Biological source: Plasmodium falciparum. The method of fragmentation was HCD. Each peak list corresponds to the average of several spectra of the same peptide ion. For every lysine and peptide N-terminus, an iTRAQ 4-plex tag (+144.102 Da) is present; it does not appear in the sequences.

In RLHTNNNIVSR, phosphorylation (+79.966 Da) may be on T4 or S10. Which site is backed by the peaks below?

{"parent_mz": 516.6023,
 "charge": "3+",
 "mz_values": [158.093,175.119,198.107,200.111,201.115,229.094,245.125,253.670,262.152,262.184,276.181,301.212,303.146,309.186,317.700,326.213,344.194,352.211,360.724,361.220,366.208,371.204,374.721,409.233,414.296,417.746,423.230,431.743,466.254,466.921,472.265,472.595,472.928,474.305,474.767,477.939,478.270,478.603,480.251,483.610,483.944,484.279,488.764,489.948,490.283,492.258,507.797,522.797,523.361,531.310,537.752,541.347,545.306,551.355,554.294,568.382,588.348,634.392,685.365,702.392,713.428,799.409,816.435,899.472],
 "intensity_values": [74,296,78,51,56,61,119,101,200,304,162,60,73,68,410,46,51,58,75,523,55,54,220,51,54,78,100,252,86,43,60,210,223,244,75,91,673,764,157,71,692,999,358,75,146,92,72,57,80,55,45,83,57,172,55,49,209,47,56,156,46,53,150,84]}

The site is T4, that is, RLHT(ph)NNNIVSR. On the basis of y(3) at 361.220, y(4) at 474.305 and y(5) at 588.348, the site that fits is T4, not S10.

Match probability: 0.99
Fragment assignments:
  484.28 precursor-H3PO4³⁺ 13C
  483.94 precursor-H3PO4³⁺
  361.22 y(3)
  317.70 b(4)-H3PO4²⁺
  488.76 b(7)-H3PO4²⁺
  175.12 y(1)
  431.74 b(6)-H3PO4²⁺
  474.31 y(4)
  374.72 b(5)-H3PO4²⁺
  588.35 y(5)
  262.15 y(2)
  551.36 b(3)
  276.18 b(3)²⁺
  702.39 y(6)
  816.44 y(7)
  245.13 y(2)-NH3
  899.47 y(8)-H3PO4
  523.36 a(3)
  158.09 y(1)-NH3
  229.09 internal NN
  301.21 b(1)
  545.31 b(8)-H3PO4²⁺
  685.37 y(6)-NH3
  414.30 b(2)
  799.41 y(7)-NH3
  344.19 y(3)-NH3
  634.39 b(4)-H3PO4
  537.75 b(7)²⁺